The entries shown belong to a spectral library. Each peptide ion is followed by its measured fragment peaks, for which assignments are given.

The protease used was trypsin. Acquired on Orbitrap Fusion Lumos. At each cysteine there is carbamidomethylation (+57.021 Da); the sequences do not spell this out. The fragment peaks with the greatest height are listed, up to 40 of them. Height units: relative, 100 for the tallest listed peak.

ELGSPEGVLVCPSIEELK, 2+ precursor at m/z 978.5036
	mz[117.066]=12
	mz[147.113]=11 "y1"
	mz[197.128]=19
	mz[199.108]=16 "internal PE-CO"
	mz[215.139]=29 "a2"
	mz[225.123]=27 "b2-H2O"
	mz[227.102]=44 "internal PE"
	mz[243.133]=14 "b2"
	mz[260.197]=12 "y2"
	mz[270.181]=9 "internal GVL"
	mz[284.124]=49 "internal PEG"
	mz[351.167]=10
	mz[355.197]=38 "internal LGSP"
	mz[369.176]=15 "b4-H2O"
	mz[371.230]=9 "y3-H2O"
	mz[372.180]=11
	mz[383.191]=46 "internal PEGV"
	mz[427.220]=9 "internal PSIE"
	mz[468.281]=15
	mz[496.275]=15 "internal PEGVL"
	mz[518.280]=22 "y4"
	mz[556.257]=22 "internal PSIEE"
	mz[595.344]=10 "internal PEGVLV"
	mz[669.347]=15 "internal PSIEEL"
	mz[680.378]=13
	mz[716.291]=11
	mz[751.359]=9 "b8-H2O"
	mz[755.373]=9
	mz[797.440]=8 "y7-H2O"
	mz[815.453]=99 "y7"
	mz[942.463]=14
	mz[958.453]=13 "y8-NH3"
	mz[975.480]=100 "y8"
	mz[1074.547]=66 "y9"
	mz[1187.631]=88 "y10"
	mz[1268.585]=79
	mz[1286.714]=10
	mz[1343.717]=34 "y12"
	mz[1383.627]=9
	mz[1569.818]=27 "y14"
Reliability: almost certain